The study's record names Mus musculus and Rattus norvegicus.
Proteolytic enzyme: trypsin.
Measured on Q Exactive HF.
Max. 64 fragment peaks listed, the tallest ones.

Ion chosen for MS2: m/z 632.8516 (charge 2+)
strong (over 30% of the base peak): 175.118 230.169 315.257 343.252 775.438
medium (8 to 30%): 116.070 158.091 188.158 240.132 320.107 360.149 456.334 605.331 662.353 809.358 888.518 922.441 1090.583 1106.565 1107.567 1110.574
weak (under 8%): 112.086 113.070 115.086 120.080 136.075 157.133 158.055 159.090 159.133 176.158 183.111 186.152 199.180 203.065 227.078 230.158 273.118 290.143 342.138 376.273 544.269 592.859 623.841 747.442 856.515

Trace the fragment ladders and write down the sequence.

The precursor sits at m/z 632.8516 with charge 2+, so the neutral mass is 1263.689 Da.

The y series goes from the C-terminus, and its starting value is water plus a proton (19.018):
y1 175.118: +156.100 = R
y2 290.143: +115.025 = D
y? 809.358: +519.215 = a gap, left open
y? 922.441: +113.083 = L/I
Gap from the last y ion to MH+: 342.25 = L/I with the terminal +229.16

Beginning at a proton (1.007), read the b ions from the N-terminus:
b1 343.252: +342.245 = L/I with the terminal +229.16
b2 456.334: +113.082 = L/I
b3 605.331: +148.997 = C(+45.99)
b4 662.353: +57.022 = G
b5 775.438: +113.085 = L/I
b6 888.518: +113.080 = L/I
b8 1090.583: +202.065 = tentatively A + M, or D + S, order unknown
Delta mass, final b ion to full peptide (MH+ minus water): 156.10 = R

Given the precursor mass, the b ion at 888.518 and the y ion at 290.143 break bonds that are 87.04 apart: S

Record: peptide (tmt)-LLC(mmts)GLLSDR, matched; mass 1263.688 Da, calculated. The masses do not tell L from I, so that choice is not read from the ladders.

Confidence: confident, 99%
Marked peaks: immonium R-NH3 112.086, y1-NH3 158.091, y1 175.118, int(SD) 203.065, cleaved tag 230.169, y2-NH3 273.118, y2 290.143, a1 315.257, int(LC(mmts)G) 320.107, b1 343.252, y3-NH3 360.149, b2 456.334, b3 605.331, parent-H2O^2 623.841, b4 662.353, a5 747.442, b5 775.438, y7 809.358, b6 888.518, y8 922.441, b8 1090.583